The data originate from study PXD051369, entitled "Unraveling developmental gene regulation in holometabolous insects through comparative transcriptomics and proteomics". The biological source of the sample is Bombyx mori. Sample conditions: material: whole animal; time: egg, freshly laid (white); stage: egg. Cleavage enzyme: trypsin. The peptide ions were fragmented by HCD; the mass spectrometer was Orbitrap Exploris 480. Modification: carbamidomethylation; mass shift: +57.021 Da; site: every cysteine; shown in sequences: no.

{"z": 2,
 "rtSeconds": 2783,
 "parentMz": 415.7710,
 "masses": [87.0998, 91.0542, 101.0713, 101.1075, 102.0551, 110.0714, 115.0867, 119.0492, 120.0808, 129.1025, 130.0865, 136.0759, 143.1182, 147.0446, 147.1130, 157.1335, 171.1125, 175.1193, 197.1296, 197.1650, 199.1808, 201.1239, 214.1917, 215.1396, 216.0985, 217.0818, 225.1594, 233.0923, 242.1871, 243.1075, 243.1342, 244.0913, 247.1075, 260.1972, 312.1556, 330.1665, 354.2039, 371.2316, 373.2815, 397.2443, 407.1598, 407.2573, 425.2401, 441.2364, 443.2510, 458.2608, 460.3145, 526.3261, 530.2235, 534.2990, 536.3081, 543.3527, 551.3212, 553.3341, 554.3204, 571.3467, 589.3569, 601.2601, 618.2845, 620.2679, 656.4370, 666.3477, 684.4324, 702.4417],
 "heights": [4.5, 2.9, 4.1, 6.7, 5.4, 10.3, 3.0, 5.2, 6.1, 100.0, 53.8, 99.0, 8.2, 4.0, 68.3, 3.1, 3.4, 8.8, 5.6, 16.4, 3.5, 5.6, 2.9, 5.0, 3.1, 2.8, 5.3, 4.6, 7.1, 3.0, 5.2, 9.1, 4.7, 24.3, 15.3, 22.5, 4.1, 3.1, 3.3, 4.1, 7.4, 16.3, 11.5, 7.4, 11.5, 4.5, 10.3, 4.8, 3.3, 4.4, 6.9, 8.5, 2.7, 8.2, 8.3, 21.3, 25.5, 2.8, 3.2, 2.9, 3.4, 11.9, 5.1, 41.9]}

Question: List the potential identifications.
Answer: KLESLIK - 0.95

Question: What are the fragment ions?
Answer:
101.1075: a1
102.0551: immonium E
129.1025: y1-H2O
130.0865: y1-NH3
147.1130: y1
201.1239: int. SL
214.1917: a2
215.1396: int. LE-CO
217.0818: int. ES
225.1594: b2-NH3
242.1871: b2
243.1342: int. LE
260.1972: y2
312.1556: int. LES-H2O
330.1665: int. LES
354.2039: b3-NH3
371.2316: b3
373.2815: y3
407.2573: p-NH3²⁺
441.2364: b4-NH3
443.2510: int. LESL
458.2608: b4
460.3145: y4
543.3527: a5
553.3341: b5-H2O
554.3204: b5-NH3
571.3467: b5
589.3569: y5
656.4370: a6
684.4324: b6
702.4417: y6

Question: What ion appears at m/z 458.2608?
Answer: Assignment for m/z 458.2608: b4, i.e. the first 4 residues (KLES), charge 1+.

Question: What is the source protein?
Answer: Transaldolase (Q1HPK3), residues 320 to 326 (shared; other genes: 5).